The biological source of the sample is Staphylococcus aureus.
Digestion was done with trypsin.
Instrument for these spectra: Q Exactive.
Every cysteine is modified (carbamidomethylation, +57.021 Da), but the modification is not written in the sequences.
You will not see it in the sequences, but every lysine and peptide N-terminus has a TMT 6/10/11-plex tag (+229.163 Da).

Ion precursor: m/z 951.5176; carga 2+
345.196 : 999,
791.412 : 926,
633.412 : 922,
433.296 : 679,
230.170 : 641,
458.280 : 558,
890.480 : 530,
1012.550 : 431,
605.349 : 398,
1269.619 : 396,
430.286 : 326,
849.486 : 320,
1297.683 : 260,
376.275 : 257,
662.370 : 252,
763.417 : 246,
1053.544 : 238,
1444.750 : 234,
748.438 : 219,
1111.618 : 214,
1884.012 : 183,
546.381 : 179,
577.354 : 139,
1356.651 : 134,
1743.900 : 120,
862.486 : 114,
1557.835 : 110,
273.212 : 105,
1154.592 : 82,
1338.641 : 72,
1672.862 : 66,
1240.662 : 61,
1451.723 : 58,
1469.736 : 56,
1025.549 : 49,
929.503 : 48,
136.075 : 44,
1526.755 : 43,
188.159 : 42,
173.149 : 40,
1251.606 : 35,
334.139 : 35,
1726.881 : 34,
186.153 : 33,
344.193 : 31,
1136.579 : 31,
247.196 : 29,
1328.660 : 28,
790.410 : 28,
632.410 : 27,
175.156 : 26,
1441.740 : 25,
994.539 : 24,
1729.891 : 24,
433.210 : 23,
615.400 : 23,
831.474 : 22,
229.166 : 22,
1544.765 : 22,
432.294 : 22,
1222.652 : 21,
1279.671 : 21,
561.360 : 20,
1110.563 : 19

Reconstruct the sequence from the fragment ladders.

Precursor record: m/z 951.5176 | charge 2+ | neutral mass 1901.021 Da.

y series | from C-terminus | start H2O + H+ (19.018):
y1 376.275: +357.257 = K(+229.16)
y2 433.296: +57.021 = G
y3 546.381: +113.085 = L/I
y4 633.412: +87.031 = S
y5 748.438: +115.026 = D
y6 849.486: +101.048 = T
y7 1012.550: +163.064 = Y
y8 1111.618: +99.068 = V
y9 1240.662: +129.044 = E
y10 1297.683: +57.021 = G
y11 1444.750: +147.067 = F
y12 1557.835: +113.085 = L/I
Between the last y ion and the whole peptide (MH+): 344.19 = D with the terminal +229.16

b ladder (N-terminus first), start = proton (1.007):
b1 345.196: +344.189 = D with the terminal +229.16
b2 458.280: +113.084 = L/I
b3 605.349: +147.069 = F
b4 662.370: +57.021 = G
b5 791.412: +129.042 = E
b6 890.480: +99.068 = V
b7 1053.544: +163.064 = Y
b8 1154.592: +101.048 = T
b9 1269.619: +115.027 = D
b10 1356.651: +87.032 = S
b11 1469.736: +113.085 = L/I
b12 1526.755: +57.019 = G
How far from the last b ion to MH+ minus water? 357.26 = K(+229.16)

Result: DIFGEVYTDSIGK, 1901.019 Da (calculated). Caveat: nothing in these steps tells L from I.

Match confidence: 0.99
Ions assigned:
376.28: y1
433.30: y2
546.38: y3
633.41: y4
748.44: y5
849.49: y6
1012.55: y7
1111.62: y8
1240.66: y9
1297.68: y10
1444.75: y11
1557.84: y12
345.20: b1
458.28: b2
605.35: b3
662.37: b4
791.41: b5
890.48: b6
1053.54: b7
1154.59: b8
1269.62: b9
1356.65: b10
1469.74: b11
1526.76: b12
615.40: y4-18
831.47: y6-18
994.54: y7-18
1222.65: y9-18
1279.67: y10-18
1136.58: b8-18
1251.61: b9-18
1338.64: b10-18
1451.72: b11-18
430.29: a2
577.35: a3
763.42: a5
862.49: a6
1025.55: a7
1328.66: a10
1441.74: a11
334.14: int FGE
433.21: int FGEV
136.08: imm. Y
230.17: cleaved tag